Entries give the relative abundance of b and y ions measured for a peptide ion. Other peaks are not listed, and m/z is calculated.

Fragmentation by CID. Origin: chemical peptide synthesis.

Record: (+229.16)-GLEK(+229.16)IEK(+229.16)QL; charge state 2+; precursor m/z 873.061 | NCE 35
287.19: 5 "b1"
400.28: 7 "b2"
443.79: 2 "b4^2"
500.33: 2 "b5^2"
529.32: 19 "b3"
564.86: 9 "b6^2"
608.91: 39 "y6^2"
617.42: 56 "y3"
673.43: 9 "y7^2"
729.97: 37 "y8^2"
743.48: 98 "b7^2"
746.46: 28 "y4"
807.51: 100 "b8^2"
886.58: 22 "b4"
999.66: 21 "b5"
1128.70: 55 "b6"
1216.80: 23 "y6"
1345.85: 10 "y7"
1458.93: 8 "y8"
1485.96: 1 "b7"

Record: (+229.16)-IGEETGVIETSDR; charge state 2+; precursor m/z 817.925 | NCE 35
290.15: 3 "y2"
343.25: 31 "b1"
377.18: 7 "y3"
400.28: 13 "b2"
410.21: 2 "y7^2"
478.23: 58 "y4"
489.25: 4 "y9^2"
529.32: 52 "b3"
553.77: 2 "y10^2"
607.27: 16 "y5"
618.29: 6 "y11^2"
646.80: 7 "y12^2"
658.36: 43 "b4"
720.35: 21 "y6"
759.41: 31 "b5"
876.44: 28 "y8"
915.50: 74 "b7"
977.49: 58 "y9"
1028.58: 54 "b8"
1106.53: 52 "y10"
1157.63: 77 "b9"
1235.57: 12 "y11"
1258.67: 20 "b10"
1292.60: 90 "y12"
1345.70: 7 "b11"
1460.73: 100 "b12"

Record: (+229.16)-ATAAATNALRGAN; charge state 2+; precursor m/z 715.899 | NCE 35
301.21: 14 "b1"
358.20: 5 "y7^2"
402.26: 16 "b2"
417.22: 4 "y4"
444.24: 9 "y9^2"
473.29: 18 "b3"
515.28: 3 "y11^2"
530.30: 9 "y5"
544.33: 29 "b4"
565.80: 5 "y12^2"
585.84: 62 "b10^2"
601.34: 19 "y6"
614.35: 16 "b11^2"
615.37: 35 "b5"
649.87: 100 "b12^2"
816.43: 10 "y8"
830.46: 9 "b7"
887.47: 16 "y9"
901.49: 21 "b8"
958.51: 18 "y10"
1014.58: 12 "b9"
1029.54: 14 "y11"
1130.59: 22 "y12"
1298.74: 1 "b12"

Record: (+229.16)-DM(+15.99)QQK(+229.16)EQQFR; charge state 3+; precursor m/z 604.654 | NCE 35
175.12: 4 "y1"
322.19: 4 "y2"
345.20: 50 "b1"
450.25: 3 "y3"
492.23: 4 "b2"
532.81: 10 "y6^2"
553.31: 21 "b5^2"
578.30: 51 "y4"
596.84: 2 "y7^2"
617.83: 33 "b6^2"
620.29: 3 "b3"
660.86: 11 "y8^2"
681.86: 25 "b7^2"
707.35: 6 "y5"
734.38: 100 "y9^2"
745.89: 40 "b8^2"
748.35: 2 "b4"
819.42: 34 "b9^2"

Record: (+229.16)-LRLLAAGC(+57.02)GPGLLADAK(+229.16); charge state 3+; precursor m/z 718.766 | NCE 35
343.25: 2 "b1"
376.28: 11 "y1"
398.78: 2 "b5^2"
434.30: 2 "b6^2"
447.31: 66 "y2"
462.81: 2 "b7^2"
507.31: 7 "y8^2"
535.82: 3 "y9^2"
542.83: 10 "b8^2"
562.34: 44 "y3"
571.34: 23 "b9^2"
612.44: 1 "b3"
615.84: 2 "y10^2"
619.87: 4 "b10^2"
633.38: 72 "y4"
644.35: 3 "y11^2"
648.38: 87 "b11^2"
704.92: 100 "b12^2"
725.52: 3 "b4"
746.46: 54 "y5"
761.46: 93 "b13^2"
796.98: 54 "b14^2"
854.49: 88 "b15^2"
859.55: 8 "y6"
867.60: 6 "b6"
890.01: 9 "b16^2"
906.52: 3 "y16^2"
916.57: 5 "y7"
924.62: 4 "b7"
1013.62: 7 "y8"
1070.64: 5 "y9"
1084.65: 3 "b8"
1141.67: 12 "b9"
1295.75: 3 "b11"
1408.83: 3 "b12"

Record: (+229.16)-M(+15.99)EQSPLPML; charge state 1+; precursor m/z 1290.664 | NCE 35
506.25: 5 "b2"
570.33: 17 "y5"
634.31: 12 "b3"
657.36: 35 "y6"
721.34: 39 "b4"
785.42: 2 "y7"
818.39: 2 "b5"
914.47: 2 "y8"
931.48: 100 "b6"
1028.53: 2 "b7"
1159.57: 54 "b8"

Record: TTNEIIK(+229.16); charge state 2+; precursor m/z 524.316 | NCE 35
203.10: 2 "b2"
317.15: 2 "b3"
366.25: 1 "y4^2"
376.28: 61 "y1"
423.27: 13 "y5^2"
446.19: 24 "b4"
473.79: 3 "y6^2"
489.36: 100 "y2"
559.27: 39 "b5"
602.44: 25 "y3"
672.36: 31 "b6"
731.49: 5 "y4"
845.53: 5 "y5"

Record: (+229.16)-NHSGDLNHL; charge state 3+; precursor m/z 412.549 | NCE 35
132.10: 6 "y1"
241.14: 81 "b2^2"
248.65: 19 "y4^2"
269.16: 19 "y2"
284.66: 100 "b3^2"
313.17: 12 "b4^2"
334.67: 50 "y6^2"
344.21: 31 "b1"
370.68: 69 "b5^2"
378.19: 69 "y7^2"
383.20: 25 "y3"
427.22: 19 "b6^2"
481.27: 81 "b2"
484.24: 100 "b7^2"
496.29: 31 "y4"
552.77: 88 "b8^2"
611.31: 19 "y5"
668.34: 69 "y6"
755.37: 31 "y7"

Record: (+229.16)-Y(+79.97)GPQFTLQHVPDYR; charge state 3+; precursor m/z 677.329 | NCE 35
338.18: 44 "y2"
393.70: 1 "y6^2"
473.20: 2 "b1"
530.22: 2 "b2"
550.26: 11 "y4"
564.79: 2 "y9^2"
627.27: 3 "b3"
638.33: 4 "y10^2"
649.33: 10 "y5"
691.33: 17 "b9^2"
740.86: 37 "b10^2"
755.33: 7 "b4"
786.39: 8 "y6"
846.90: 100 "b12^2"
902.40: 3 "b5"
914.45: 3 "y7"
928.43: 2 "b13^2"
1027.53: 2 "y8"
1116.53: 1 "b7"
1244.59: 3 "b8"

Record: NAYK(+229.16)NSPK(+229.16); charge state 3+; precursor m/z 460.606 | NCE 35
186.09: 6 "b2"
237.17: 7 "y2^2"
280.68: 1 "y3^2"
337.71: 2 "y4^2"
349.15: 12 "b3"
353.71: 23 "b4^2"
376.28: 13 "y1"
410.73: 12 "b5^2"
454.25: 90 "b6^2"
473.33: 100 "y2"
502.77: 6 "b7^2"
516.33: 29 "y5^2"
560.36: 13 "y3"
597.87: 26 "y6^2"
674.40: 12 "y4"
706.41: 3 "b4"
907.48: 1 "b6"

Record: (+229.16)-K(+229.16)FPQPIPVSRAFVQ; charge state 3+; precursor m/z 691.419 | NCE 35
294.22: 6 "b1^2"
354.20: 10 "y6^2"
367.75: 9 "b2^2"
393.21: 1 "y3"
416.28: 6 "b3^2"
452.26: 2 "y8^2"
464.25: 4 "y4"
480.31: 66 "b4^2"
528.83: 28 "b5^2"
585.38: 100 "b6^2"
587.43: 9 "b1"
620.35: 1 "y5"
621.35: 2 "y11^2"
633.90: 11 "b7^2"
669.88: 3 "y12^2"
707.38: 5 "y6"
734.50: 8 "b2"
805.00: 2 "b10^2"
806.45: 3 "y7"
840.52: 9 "b11^2"
903.50: 100 "y8"
914.06: 9 "b12^2"
959.61: 23 "b4"
963.59: 11 "b13^2"
1016.59: 2 "y9"
1113.64: 25 "y10"
1169.74: 4 "b6"
1338.75: 5 "y12"

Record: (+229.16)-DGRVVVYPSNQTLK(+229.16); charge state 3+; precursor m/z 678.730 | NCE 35
279.66: 5 "b3^2"
329.20: 2 "b4^2"
345.20: 30 "b1"
376.28: 19 "y1"
378.73: 9 "b5^2"
402.22: 2 "b2"
416.76: 1 "y5^2"
428.27: 12 "b6^2"
460.27: 3 "y6^2"
489.36: 17 "y2"
508.80: 7 "y7^2"
509.80: 22 "b7^2"
558.32: 8 "b3"
590.41: 22 "y3"
601.84: 5 "b9^2"
639.87: 2 "y9^2"
657.39: 50 "b4"
658.86: 26 "b10^2"
718.47: 8 "y4"
722.89: 8 "b11^2"
738.93: 6 "y11^2"
756.46: 5 "b5"
773.41: 10 "b12^2"
816.99: 4 "y12^2"
829.96: 9 "b13^2"
832.51: 6 "y5"
845.50: 100 "y13^2"
855.52: 8 "b6"
919.54: 5 "y6"
1016.59: 17 "y7"
1018.59: 12 "b7"
1179.66: 4 "y8"
1202.67: 3 "b9"
1278.73: 1 "y9"

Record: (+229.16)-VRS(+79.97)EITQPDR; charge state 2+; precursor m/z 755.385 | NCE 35
290.15: 3 "y2"
308.66: 4 "y5^2"
329.24: 10 "b1"
387.20: 46 "y3"
447.74: 7 "b5^2"
485.34: 32 "b2"
498.26: 10 "b6^2"
513.22: 11 "y8^2"
515.26: 33 "y4"
562.29: 11 "b7^2"
591.27: 16 "y9^2"
610.82: 12 "b8^2"
616.30: 43 "y5"
652.34: 22 "b3"
668.33: 38 "b9^2"
729.39: 58 "y6"
781.38: 14 "b4"
858.43: 26 "y7"
894.46: 21 "b5"
995.51: 6 "b6"
1025.43: 42 "y8"
1123.57: 44 "b7"
1181.53: 7 "y9"
1220.62: 6 "b8"
1335.65: 100 "b9"